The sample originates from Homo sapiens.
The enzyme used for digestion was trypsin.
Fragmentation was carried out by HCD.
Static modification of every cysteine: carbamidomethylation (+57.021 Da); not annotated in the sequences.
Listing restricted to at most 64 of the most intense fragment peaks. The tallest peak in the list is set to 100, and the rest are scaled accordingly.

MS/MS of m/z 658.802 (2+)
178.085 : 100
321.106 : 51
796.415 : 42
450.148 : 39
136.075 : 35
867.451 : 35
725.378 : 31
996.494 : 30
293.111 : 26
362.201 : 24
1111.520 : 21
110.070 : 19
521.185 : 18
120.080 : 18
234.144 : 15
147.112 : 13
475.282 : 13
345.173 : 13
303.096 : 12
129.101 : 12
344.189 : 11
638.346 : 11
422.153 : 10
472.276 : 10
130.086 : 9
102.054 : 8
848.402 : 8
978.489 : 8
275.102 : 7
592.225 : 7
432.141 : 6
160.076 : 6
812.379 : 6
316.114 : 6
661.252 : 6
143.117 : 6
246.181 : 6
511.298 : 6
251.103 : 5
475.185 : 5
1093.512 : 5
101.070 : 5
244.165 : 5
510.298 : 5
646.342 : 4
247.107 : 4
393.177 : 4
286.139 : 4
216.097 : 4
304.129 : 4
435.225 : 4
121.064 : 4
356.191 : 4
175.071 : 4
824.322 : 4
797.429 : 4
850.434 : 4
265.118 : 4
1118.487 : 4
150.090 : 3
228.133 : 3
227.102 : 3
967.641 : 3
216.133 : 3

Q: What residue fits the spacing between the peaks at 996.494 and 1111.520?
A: The gap equals 115.026 and corresponds to aspartate (D), which has a residue mass of 115.027.

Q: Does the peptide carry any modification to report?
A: Yes. Modification entry: acetylation on the N-terminus.

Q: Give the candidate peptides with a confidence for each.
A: [Acetyl]-YDEAASYIQSK
Posterior probability: 99%
Not ruled out: none

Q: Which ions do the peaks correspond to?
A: 147.112 -> y1, 234.144 -> y2, 362.201 -> y3, 475.282 -> y4, 638.346 -> y5, 725.378 -> y6, 796.415 -> y7, 867.451 -> y8, 996.494 -> y9, 1111.520 -> y10, 321.106 -> b2, 450.148 -> b3, 521.185 -> b4, 592.225 -> b5, 129.101 -> y1-H2O, 130.086 -> y1-NH3, 216.133 -> y2-H2O, 344.189 -> y3-H2O, 345.173 -> y3-NH3, 978.489 -> y9-H2O, 1093.512 -> y10-H2O, 303.096 -> b2-H2O, 432.141 -> b3-H2O, 178.085 -> a1, 293.111 -> a2, 422.153 -> a3, 216.097 -> internal QS, 251.103 -> internal SY, 316.114 -> internal DEA, 393.177 -> internal AASY, 101.070 -> Q immonium, 102.054 -> E immonium, 136.075 -> Y immonium

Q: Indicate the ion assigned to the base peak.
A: m/z 178.085 corresponds to a1, i.e. the first residue (Y), charge 1+, minus CO.

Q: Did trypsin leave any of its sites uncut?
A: Zero.